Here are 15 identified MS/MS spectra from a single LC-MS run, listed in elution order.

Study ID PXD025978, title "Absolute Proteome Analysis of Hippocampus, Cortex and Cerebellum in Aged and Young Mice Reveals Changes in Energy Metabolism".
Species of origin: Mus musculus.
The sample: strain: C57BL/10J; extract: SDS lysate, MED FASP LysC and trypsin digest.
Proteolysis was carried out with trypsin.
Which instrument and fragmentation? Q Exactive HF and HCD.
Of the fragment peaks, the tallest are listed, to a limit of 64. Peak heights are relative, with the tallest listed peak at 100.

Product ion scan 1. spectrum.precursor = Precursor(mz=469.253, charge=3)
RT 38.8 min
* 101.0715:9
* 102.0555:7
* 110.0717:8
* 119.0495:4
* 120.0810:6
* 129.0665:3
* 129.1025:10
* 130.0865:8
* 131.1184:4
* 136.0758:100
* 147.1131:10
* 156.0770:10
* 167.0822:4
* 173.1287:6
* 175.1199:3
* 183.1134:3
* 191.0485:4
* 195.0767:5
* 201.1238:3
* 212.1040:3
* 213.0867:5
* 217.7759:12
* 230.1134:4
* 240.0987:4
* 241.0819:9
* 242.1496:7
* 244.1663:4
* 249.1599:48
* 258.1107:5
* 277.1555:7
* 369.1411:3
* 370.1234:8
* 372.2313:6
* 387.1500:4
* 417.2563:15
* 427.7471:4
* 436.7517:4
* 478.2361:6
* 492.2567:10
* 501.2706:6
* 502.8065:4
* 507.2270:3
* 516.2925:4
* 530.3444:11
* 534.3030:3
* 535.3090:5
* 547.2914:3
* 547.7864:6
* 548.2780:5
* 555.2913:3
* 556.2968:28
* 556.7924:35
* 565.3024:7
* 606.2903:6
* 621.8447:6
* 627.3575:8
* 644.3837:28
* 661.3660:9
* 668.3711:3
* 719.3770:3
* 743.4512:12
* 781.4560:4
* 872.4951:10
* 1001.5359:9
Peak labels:
y1	147.1131
y3	417.2563
y4	530.3444
y5	644.3837
y6	743.4512
y6^2+	372.2313
y7	872.4951
y7^2+	436.7517
y8	1001.5359
y8^2+	501.2706
y9^2+	565.3024
y10^2+	621.8447
b2	277.1555
y1-18	129.1025
y1-17	130.0865
y5-17	627.3575
y7-18^2+	427.7471
y9-18^2+	556.2968
y9-17^2+	556.7924
a2	249.1599
internal QE-28	230.1134
internal QE-18	240.0987
internal LQ	242.1496
internal QE	258.1107
internal QEE-18	369.1411
internal QEE	387.1500
imm. Q	101.0715
imm. E	102.0555
imm. Y	136.0758
Matches: {"YLQEEVNINRK": "near certain, 99%"}
Intensity explained: 69%
Bonds covered: 9 of 10
Observed mass: 1404.737 Da

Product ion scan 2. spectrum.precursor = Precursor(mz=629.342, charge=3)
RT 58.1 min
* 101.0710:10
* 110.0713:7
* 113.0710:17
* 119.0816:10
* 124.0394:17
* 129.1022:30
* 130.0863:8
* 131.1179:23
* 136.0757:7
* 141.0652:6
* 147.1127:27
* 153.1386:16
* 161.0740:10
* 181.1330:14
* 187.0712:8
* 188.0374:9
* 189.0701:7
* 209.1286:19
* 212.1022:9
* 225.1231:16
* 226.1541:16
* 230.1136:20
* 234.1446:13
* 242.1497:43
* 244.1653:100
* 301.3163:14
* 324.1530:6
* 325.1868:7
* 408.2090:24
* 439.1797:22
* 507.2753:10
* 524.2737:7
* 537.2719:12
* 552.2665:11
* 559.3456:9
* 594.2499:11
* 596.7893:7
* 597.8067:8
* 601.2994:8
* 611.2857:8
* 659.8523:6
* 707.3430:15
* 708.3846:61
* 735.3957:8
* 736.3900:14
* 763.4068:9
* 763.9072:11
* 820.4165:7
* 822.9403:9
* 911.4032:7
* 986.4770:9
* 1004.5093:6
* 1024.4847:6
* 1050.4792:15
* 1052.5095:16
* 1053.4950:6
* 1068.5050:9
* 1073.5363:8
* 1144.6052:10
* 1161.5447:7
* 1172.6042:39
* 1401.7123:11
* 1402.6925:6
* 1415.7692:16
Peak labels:
y1	147.1127
y2	244.1653
y12^2+	659.8523
y13	1415.7692
y13^2+	708.3846
y15^2+	822.9403
b2	242.1497
y1-18	129.1022
y1-17	130.0863
y2-18	226.1541
y14-18^2+	763.4068
y14-17^2+	763.9072
b2-17	225.1231
b3-18	325.1868
imm. Q	101.0710
imm. Y	136.0757
Matches: {"IQTQPGYANTLREAVPK": "very likely, 90%"}
Intensity explained: 40%
Bonds covered: 5 of 16
Observed mass: 1885.004 Da

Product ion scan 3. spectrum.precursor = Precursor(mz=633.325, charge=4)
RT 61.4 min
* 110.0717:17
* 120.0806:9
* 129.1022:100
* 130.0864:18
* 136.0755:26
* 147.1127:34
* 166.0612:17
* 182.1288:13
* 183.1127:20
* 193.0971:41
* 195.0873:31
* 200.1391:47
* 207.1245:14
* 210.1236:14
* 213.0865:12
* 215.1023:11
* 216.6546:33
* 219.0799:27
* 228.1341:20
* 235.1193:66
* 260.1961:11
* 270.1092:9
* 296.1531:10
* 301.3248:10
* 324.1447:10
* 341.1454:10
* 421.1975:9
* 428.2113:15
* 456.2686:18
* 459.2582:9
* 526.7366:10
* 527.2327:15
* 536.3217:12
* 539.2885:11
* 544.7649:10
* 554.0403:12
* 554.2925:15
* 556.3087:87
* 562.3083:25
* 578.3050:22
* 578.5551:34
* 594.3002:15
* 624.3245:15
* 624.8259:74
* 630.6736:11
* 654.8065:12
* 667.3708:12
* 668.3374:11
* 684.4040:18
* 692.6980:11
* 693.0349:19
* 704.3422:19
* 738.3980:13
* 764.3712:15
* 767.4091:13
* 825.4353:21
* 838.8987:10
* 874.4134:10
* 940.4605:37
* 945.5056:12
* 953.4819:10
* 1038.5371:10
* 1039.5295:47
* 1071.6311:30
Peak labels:
y1	147.1127
y4	459.2582
y5	556.3087
y6	684.4040
y9^2+	456.2686
y11^2+	562.3083
y18^2+	945.5056
y18^3+	630.6736
y19^2+	1038.5371
y19^3+	692.6980
y20^4+	554.0403
y21^4+	578.3050
b11^2+	654.8065
b12^2+	704.3422
b15^2+	838.8987
b16^2+	874.4134
y1-18	129.1022
y1-17	130.0864
y6-17	667.3708
a2	193.0971
internal GAV	228.1341
internal PDG	270.1092
internal PDGA	341.1454
internal PHW	421.1975
internal PARVDE	668.3374
imm. H	110.0717
imm. Y	136.0755
y20^4+ isotope	554.2925
y21^4+ isotope	578.5551
y19^3+ isotope	693.0349
Matches: {"GYPHWPARVDEVPDGAVKPPTNK": "near certain, 99%"}
Intensity explained: 48%
Bonds covered: 13 of 22
Observed mass: 2529.271 Da

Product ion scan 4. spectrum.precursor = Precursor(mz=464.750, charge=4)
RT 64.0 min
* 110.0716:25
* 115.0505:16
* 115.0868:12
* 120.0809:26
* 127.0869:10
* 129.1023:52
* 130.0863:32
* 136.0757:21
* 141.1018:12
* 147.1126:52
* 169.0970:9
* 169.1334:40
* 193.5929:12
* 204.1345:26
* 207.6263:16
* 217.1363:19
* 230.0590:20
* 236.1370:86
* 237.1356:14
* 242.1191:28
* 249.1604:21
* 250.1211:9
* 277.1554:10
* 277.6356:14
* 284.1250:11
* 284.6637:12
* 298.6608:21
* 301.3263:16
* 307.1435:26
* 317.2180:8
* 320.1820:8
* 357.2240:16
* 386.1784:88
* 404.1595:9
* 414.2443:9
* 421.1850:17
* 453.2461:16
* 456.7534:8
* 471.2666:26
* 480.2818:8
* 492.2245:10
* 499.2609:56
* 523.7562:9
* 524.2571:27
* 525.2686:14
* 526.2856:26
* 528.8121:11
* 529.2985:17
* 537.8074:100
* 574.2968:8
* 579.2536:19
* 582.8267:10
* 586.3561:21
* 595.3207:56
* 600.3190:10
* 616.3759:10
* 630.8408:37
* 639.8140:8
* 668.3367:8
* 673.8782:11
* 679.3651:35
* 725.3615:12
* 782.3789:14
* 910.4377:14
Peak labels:
y1	147.1126
y2	250.1211
y3	307.1435
y4	421.1850
y5	492.2245
y6	579.2536
y10^2+	537.8074
y11^2+	595.3207
y12^2+	630.8408
y13^2+	679.3651
y13^3+	453.2461
y17^3+	600.3190
b2	115.0505
b4	386.1784
b4^2+	193.5929
b5	499.2609
b6^2+	298.6608
b8	782.3789
b10^2+	526.2856
b11^2+	582.8267
y1-18	129.1023
y1-17	130.0863
y4-17	404.1595
y10-17^2+	529.2985
b13-18^2+	673.8782
a5	471.2666
internal PA-28	141.1018
internal PA	169.0970
internal PAD	284.1250
Matches: {"GGDRIPADLRIISANGCK": "near certain, 99%"}
Intensity explained: 57%
Bonds covered: 15 of 17
Observed mass: 1854.971 Da

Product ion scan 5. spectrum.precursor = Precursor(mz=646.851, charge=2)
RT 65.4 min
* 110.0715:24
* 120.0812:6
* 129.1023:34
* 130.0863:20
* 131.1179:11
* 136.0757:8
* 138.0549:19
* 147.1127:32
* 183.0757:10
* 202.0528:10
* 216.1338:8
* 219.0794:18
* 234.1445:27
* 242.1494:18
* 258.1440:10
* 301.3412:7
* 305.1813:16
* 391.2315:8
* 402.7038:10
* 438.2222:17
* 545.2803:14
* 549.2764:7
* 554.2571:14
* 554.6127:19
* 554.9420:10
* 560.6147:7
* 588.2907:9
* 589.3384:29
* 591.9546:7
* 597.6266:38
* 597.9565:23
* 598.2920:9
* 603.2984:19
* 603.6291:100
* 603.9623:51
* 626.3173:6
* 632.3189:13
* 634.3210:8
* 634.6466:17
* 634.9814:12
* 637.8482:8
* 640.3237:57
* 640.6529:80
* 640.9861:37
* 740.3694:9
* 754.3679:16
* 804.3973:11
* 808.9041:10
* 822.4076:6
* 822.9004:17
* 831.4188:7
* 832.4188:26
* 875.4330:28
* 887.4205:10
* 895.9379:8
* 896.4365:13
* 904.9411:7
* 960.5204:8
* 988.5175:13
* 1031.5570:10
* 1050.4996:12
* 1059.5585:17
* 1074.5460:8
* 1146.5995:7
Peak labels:
y1	147.1127
y2	234.1445
y3	305.1813
y11^2+	589.3384
b7	804.3973
b7^2+	402.7038
b8	875.4330
b8^2+	438.2222
b9	988.5175
b10	1059.5585
b11	1146.5995
y1-18	129.1023
y1-17	130.0863
y2-18	216.1338
a9	960.5204
a10	1031.5570
prec-18^2+	637.8482
imm. Y	136.0757
Matches: {"DARGYLQALASK": "near certain, 99%"}
Intensity explained: 26%
Bonds covered: 6 of 11
Observed mass: 1291.687 Da

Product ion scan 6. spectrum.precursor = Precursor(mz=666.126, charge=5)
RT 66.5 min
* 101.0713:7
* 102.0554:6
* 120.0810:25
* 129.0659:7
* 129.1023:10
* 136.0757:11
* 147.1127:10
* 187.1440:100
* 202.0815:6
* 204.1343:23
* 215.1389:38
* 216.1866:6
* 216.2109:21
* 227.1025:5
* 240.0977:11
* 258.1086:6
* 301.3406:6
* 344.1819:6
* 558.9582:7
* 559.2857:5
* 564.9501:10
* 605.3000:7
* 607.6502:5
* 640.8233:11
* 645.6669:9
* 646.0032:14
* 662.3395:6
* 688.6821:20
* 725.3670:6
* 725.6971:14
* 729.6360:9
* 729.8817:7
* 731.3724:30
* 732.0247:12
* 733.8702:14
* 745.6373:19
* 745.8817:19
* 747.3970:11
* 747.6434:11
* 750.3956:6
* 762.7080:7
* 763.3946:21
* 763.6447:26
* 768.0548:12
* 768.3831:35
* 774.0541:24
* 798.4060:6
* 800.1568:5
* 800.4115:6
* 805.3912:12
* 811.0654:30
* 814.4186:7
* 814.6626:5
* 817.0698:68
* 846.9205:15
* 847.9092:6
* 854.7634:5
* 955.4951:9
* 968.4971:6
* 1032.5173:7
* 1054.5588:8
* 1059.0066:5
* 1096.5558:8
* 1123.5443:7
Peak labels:
y1	147.1127
y10^2+	605.3000
y11^2+	640.8233
y13^2+	733.8702
y14^2+	798.4060
y15^2+	846.9205
y15^3+	564.9501
b2	202.0815
b8	955.4951
b9	1054.5588
y1-18	129.1023
y13-17^2+	725.3670
imm. Q	101.0713
imm. E	102.0554
imm. Y	136.0757
Matches: {"SNINRQLEVYTSGGDPESVAGEYGRHSLYK": "very likely, 90%"}
Intensity explained: 15%
Bonds covered: 9 of 29
Observed mass: 3325.594 Da

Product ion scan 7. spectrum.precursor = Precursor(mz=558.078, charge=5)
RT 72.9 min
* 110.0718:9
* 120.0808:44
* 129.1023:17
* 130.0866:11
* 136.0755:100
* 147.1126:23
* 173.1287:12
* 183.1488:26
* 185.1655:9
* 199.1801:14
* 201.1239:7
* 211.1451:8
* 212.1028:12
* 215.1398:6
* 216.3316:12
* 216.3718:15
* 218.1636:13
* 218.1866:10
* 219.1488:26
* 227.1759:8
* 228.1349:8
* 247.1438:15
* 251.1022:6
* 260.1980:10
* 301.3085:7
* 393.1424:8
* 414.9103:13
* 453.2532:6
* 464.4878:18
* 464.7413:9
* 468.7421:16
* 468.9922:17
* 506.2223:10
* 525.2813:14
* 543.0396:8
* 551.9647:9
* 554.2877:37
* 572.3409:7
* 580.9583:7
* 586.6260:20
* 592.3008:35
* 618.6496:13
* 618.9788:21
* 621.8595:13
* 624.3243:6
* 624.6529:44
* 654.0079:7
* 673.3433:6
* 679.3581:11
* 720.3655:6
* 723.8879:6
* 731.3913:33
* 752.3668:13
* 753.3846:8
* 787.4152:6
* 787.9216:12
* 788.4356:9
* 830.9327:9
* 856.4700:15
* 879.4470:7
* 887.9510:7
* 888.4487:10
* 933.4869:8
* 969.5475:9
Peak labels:
y10^2+	621.8595
y10^3+	414.9103
y11^3+	453.2532
y13^2+	787.4152
y13^3+	525.2813
y14^2+	830.9327
y14^3+	554.2877
y15^2+	887.9510
y15^3+	592.3008
y16^3+	624.6529
b2	247.1438
b6	752.3668
y15-17^2+	879.4470
a2	219.1488
internal PN	212.1028
internal IN	228.1349
internal NYD	393.1424
internal INYD	506.2223
imm. H	110.0718
imm. F	120.0808
imm. Y	136.0755
y13^2+ isotope	787.9216
y15^2+ isotope	888.4487
Matches: {"FVINYDYPNSSEDYIHRIGRTAR": "very likely, 90%"}
Intensity explained: 49%
Bonds covered: 8 of 22
Observed mass: 2785.354 Da

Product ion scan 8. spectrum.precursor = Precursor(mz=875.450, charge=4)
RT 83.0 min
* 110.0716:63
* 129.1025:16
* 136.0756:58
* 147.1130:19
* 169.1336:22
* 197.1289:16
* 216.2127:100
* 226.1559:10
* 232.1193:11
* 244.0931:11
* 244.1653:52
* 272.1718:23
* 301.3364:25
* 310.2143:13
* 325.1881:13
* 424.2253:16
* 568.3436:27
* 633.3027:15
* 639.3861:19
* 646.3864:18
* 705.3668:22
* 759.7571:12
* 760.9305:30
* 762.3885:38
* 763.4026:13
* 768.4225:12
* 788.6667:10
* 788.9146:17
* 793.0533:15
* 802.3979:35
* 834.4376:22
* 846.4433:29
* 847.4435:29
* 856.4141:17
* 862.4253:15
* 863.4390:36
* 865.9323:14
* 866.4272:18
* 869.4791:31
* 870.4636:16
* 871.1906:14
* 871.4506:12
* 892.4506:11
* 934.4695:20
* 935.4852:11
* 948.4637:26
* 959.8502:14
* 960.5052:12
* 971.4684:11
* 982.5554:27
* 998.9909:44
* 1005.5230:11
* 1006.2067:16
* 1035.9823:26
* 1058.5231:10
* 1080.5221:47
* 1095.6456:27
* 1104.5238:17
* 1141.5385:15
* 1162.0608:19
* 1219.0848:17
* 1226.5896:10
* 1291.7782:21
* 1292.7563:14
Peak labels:
y1	147.1130
y2	244.1653
y5	568.3436
y6	639.3861
y7	768.4225
y8	869.4791
y9	982.5554
y10	1095.6456
b13^2+	834.4376
b17^2+	1080.5221
y1-18	129.1025
y2-18	226.1559
a2	272.1718
prec-17^4+	871.1906
internal PLN	325.1881
imm. H	110.0716
imm. Y	136.0756
Matches: {"IWHHTFYNELRVAPEEHPM[Oxidation]LLTEAPLNPK": "very likely, 90%"}
Intensity explained: 34%
Bonds covered: 10 of 28
Observed mass: 3497.771 Da

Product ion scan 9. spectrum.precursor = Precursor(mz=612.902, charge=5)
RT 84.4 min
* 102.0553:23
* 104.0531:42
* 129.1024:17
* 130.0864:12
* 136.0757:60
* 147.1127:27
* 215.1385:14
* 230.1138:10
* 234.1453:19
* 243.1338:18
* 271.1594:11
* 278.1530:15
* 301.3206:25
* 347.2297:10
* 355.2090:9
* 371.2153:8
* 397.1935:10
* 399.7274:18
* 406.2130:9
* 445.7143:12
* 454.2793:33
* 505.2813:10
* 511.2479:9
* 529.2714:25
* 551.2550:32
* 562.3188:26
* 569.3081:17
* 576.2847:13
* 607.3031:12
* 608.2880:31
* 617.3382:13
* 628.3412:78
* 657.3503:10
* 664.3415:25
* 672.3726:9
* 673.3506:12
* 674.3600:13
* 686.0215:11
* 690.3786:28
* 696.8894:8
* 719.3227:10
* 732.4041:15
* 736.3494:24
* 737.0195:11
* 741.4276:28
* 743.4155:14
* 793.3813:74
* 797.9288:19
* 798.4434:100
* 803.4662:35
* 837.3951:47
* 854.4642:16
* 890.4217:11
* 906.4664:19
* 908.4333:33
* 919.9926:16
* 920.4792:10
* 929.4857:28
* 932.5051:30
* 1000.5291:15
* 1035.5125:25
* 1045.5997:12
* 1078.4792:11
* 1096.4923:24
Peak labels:
y1	147.1127
y6	672.3726
y7	743.4155
y13^2+	696.8894
y14^2+	732.4041
y15^2+	797.9288
y16^2+	854.4642
y17^2+	919.9926
b5	569.3081
y1-18	129.1024
y1-17	130.0864
y5-17^2+	271.1594
imm. E	102.0553
imm. M	104.0531
imm. Y	136.0757
Matches: {"DPRTVYGGGCSEMLMAHAVTQLANRTPGK": "very likely, 90%"}
Intensity explained: 22%
Bonds covered: 9 of 28
Observed mass: 3059.474 Da

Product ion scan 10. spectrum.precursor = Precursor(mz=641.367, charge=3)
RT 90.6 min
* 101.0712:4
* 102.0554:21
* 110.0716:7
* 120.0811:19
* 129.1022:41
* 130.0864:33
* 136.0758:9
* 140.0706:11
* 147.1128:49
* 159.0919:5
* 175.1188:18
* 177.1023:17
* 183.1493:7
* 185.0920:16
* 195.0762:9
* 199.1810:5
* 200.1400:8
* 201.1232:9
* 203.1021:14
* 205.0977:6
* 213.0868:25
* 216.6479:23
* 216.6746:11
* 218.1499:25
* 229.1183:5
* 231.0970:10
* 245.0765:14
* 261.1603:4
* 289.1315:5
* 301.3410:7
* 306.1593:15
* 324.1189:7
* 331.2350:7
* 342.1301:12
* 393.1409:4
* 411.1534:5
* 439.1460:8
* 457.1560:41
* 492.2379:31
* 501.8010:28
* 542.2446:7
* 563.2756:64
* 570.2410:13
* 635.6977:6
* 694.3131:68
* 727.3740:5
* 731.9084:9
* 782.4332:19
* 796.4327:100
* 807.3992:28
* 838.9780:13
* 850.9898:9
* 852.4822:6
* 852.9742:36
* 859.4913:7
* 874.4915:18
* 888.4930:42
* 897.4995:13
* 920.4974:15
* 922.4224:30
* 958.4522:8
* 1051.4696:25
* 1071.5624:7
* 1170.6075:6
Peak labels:
y1	147.1128
y2	218.1499
y3	331.2350
y9^2+	501.8010
b2	205.0977
b8	920.4974
b13^2+	731.9084
b14^2+	796.4327
b15^2+	852.9742
b16^2+	888.4930
y1-18	129.1022
y1-17	130.0864
y2-18	200.1400
y2-17	201.1232
y15-17^2+	850.9898
a2	177.1023
imm. E	102.0554
imm. F	120.0811
Matches: {"GFGFIRLETRTLAEIAK": "very likely, 90%"}
Intensity explained: 41%
Bonds covered: 6 of 16
Observed mass: 1921.079 Da
Looks chimeric with: ETEDLMAWMR, charge 2, m/z 641.28; its peaks: y1 175.1188, b2 231.0970, y2 306.1593, y3 492.2379, y4 563.2756, y5 694.3131, y6 807.3992, y7 922.4224, y8 1051.4696

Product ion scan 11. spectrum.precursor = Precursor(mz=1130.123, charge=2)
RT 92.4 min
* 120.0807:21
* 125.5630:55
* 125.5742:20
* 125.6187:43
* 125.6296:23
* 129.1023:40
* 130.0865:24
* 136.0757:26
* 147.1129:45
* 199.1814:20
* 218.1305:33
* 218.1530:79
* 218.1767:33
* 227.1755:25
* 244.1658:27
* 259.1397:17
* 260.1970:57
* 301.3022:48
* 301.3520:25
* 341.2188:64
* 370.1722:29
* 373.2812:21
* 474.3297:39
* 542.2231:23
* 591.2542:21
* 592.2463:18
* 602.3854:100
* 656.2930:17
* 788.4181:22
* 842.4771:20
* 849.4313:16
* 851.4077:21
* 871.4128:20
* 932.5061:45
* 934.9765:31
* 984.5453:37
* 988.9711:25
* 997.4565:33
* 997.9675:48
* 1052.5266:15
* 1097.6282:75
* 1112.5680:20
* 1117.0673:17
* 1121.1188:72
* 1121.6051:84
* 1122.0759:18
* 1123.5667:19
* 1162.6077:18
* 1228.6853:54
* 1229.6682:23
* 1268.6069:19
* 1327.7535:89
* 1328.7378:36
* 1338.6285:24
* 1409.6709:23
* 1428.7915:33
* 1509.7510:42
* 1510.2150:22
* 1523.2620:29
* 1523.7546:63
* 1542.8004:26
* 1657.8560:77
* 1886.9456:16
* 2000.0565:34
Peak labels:
y1	147.1129
y2	260.1970
y3	373.2812
y4	474.3297
y6	602.3854
y9	932.5061
y11	1162.6077
b2	227.1755
b8	842.4771
b10	984.5453
b11	1097.6282
b12	1228.6853
b13	1327.7535
b14	1428.7915
b16	1657.8560
b19	1886.9456
b20	2000.0565
y1-18	129.1023
y1-17	130.0865
y13-18	1328.7378
b17-17^2+	849.4313
b19-18^2+	934.9765
a2	199.1814
prec-18^2+	1121.1188
prec-17^2+	1121.6051
Matches: {"ILLSSGRDAALMVTNDGATILK": "near certain, 99%"}
Intensity explained: 49%
Bonds covered: 12 of 21
Observed mass: 2258.231 Da

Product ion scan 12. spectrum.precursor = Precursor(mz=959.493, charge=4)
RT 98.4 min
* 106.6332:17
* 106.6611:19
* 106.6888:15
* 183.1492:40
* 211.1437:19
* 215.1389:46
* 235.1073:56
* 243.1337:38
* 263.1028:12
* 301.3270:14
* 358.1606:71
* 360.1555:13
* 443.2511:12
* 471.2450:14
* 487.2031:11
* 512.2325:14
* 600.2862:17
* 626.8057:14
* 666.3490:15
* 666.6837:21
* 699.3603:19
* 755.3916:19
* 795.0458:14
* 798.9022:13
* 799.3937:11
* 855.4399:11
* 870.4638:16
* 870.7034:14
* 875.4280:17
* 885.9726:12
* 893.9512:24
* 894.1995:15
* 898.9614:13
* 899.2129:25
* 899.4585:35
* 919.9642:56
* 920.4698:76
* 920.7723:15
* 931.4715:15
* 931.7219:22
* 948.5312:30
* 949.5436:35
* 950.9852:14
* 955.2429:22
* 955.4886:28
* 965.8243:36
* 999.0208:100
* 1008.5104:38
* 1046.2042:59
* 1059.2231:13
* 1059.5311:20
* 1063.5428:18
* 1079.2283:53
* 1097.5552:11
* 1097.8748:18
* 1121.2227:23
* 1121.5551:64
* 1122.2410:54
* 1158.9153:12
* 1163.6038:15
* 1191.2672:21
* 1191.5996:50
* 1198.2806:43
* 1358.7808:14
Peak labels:
y16^2+	885.9726
y18^2+	999.0208
y18^3+	666.3490
y19^2+	1063.5428
y21^2+	1163.6038
y25^3+	965.8243
y26^3+	1008.5104
y27^3+	1046.2042
y28^3+	1079.2283
y29^3+	1122.2410
y31^3+	1198.2806
y31^4+	898.9614
b2	243.1337
b3	358.1606
b4	471.2450
b5	600.2862
b6	699.3603
b12^2+	755.3916
b13^2+	798.9022
b14^2+	855.4399
b15^2+	919.9642
a2	215.1389
a4	443.2511
prec-17^4+	955.2429
internal EDLE	487.2031
y18^3+ isotope	666.6837
y31^4+ isotope	899.2129
y31^4+ 2nd isotope	899.4585
b15^2+ isotope	920.4698
prec-17^4+ isotope	955.4886
Matches: {"LEDLEVIQHRFESLEPEMNNQASRVAVVNQIAR": "very likely, 90%"}
Intensity explained: 58%
Bonds covered: 12 of 32
Observed mass: 3833.943 Da

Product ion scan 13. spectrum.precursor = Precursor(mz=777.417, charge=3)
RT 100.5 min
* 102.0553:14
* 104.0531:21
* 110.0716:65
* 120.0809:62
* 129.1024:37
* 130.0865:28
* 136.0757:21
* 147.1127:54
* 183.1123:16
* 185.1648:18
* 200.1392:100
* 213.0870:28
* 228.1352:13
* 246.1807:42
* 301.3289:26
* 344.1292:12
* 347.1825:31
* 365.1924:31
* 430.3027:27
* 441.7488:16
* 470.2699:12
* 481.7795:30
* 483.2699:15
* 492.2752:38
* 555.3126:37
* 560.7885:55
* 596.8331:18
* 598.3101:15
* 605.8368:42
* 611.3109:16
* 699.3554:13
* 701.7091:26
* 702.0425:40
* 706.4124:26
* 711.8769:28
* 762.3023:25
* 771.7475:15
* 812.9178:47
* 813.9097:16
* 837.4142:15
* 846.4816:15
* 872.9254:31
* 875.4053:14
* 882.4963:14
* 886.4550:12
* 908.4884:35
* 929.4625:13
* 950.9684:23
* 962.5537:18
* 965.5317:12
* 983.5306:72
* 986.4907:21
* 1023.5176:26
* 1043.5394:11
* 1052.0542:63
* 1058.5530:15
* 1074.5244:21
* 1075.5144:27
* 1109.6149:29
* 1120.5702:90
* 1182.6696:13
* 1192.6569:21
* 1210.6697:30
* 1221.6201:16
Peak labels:
y1	147.1127
y2	246.1807
y4	430.3027
y6	706.4124
y8	908.4884
y9	1023.5176
y10	1120.5702
y10^2+	560.7885
y11	1221.6201
y11^2+	611.3109
y18^2+	983.5306
y19^2+	1052.0542
y19^3+	701.7091
b2	228.1352
b3	365.1924
b9	962.5537
b9^2+	481.7795
b10	1109.6149
b10^2+	555.3126
b11	1210.6697
b11^2+	605.8368
b13^2+	711.8769
b15^2+	812.9178
b16^2+	886.4550
b17^2+	950.9684
b18^2+	986.4907
y1-18	129.1024
y1-17	130.0865
y19-17^2+	1043.5394
b3-18	347.1825
b11-18	1192.6569
b11-18^2+	596.8331
a2	200.1392
a11	1182.6696
prec-17^3+	771.7475
internal PD	213.0870
internal PDM	344.1292
imm. E	102.0553
imm. M	104.0531
imm. H	110.0716
imm. F	120.0809
y19^3+ isotope	702.0425
Matches: {"NIHGIRTGLFTPDMAFEAIVK": "near certain, 99%"}
Intensity explained: 78%
Bonds covered: 13 of 20
Observed mass: 2329.229 Da

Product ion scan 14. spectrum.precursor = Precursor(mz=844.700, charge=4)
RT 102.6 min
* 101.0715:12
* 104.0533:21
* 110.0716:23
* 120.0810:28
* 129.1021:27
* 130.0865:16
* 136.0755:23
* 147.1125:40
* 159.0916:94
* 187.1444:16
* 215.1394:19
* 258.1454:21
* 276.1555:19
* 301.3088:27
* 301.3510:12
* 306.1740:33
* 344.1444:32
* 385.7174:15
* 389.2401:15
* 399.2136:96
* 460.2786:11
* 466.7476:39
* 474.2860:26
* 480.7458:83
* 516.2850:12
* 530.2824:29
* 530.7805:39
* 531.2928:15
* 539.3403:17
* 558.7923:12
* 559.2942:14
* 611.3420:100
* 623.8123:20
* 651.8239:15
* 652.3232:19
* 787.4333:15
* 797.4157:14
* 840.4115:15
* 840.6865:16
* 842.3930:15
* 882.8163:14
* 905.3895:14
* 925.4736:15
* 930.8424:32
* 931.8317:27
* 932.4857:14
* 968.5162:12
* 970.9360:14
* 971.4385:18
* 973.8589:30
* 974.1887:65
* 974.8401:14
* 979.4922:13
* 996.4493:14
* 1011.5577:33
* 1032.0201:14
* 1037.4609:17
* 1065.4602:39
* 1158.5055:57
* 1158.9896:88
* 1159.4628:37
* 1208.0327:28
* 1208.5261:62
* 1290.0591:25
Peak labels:
y1	147.1125
y4	539.3403
y7	932.4857
y7^2+	466.7476
y8^2+	530.7805
y24^3+	930.8424
y25^3+	973.8589
y26^3+	1011.5577
b3	344.1444
y1-18	129.1021
y1-17	130.0865
imm. Q	101.0715
imm. M	104.0533
imm. H	110.0716
imm. F	120.0810
y25^3+ isotope	974.1887
Matches: {"DDIIEFAHRVSGALIRPLPSQQMFDHVRK": "very likely, 90%"}
Intensity explained: 26%
Bonds covered: 7 of 28
Observed mass: 3374.771 Da
Looks chimeric with: RAFVHWYVGEGMEEGEFSEAREDMAALEK, charge 4, m/z 844.14; its peaks: y2 276.1555, y3 389.2401, y4 460.2786, b4 474.2860, b5 611.3420

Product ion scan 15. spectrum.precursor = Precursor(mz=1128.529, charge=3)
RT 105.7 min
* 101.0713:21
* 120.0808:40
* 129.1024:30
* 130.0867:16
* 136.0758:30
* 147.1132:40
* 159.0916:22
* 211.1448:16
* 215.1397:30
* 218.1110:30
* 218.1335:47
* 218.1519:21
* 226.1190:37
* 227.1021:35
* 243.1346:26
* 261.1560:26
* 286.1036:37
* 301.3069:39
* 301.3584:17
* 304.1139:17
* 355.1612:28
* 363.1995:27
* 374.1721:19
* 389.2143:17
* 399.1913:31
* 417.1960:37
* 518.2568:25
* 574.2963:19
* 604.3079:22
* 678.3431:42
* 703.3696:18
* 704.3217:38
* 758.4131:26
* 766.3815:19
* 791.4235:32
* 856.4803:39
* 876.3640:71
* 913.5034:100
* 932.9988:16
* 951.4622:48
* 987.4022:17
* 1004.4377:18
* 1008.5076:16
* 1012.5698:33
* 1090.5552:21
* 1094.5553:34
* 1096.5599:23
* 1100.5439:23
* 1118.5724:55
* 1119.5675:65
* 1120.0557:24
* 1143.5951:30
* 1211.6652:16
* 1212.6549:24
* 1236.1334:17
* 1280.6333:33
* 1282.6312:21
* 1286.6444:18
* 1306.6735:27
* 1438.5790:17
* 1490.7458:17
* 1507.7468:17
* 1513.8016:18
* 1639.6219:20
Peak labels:
y1	147.1132
y2	261.1560
y3	389.2143
y4	518.2568
y6	704.3217
y8	876.3640
b3	304.1139
b4	417.1960
y1-18	129.1024
y1-17	130.0867
y9-17	987.4022
b3-18	286.1036
b4-18	399.1913
imm. Q	101.0713
imm. W	159.0916
Matches: {"DSTLIM[Oxidation]QLLRDNLTLWTSDM[Oxidation]QGDGEEQNK": "very likely, 85%"}
Intensity explained: 24%
Bonds covered: 8 of 28
Observed mass: 3382.565 Da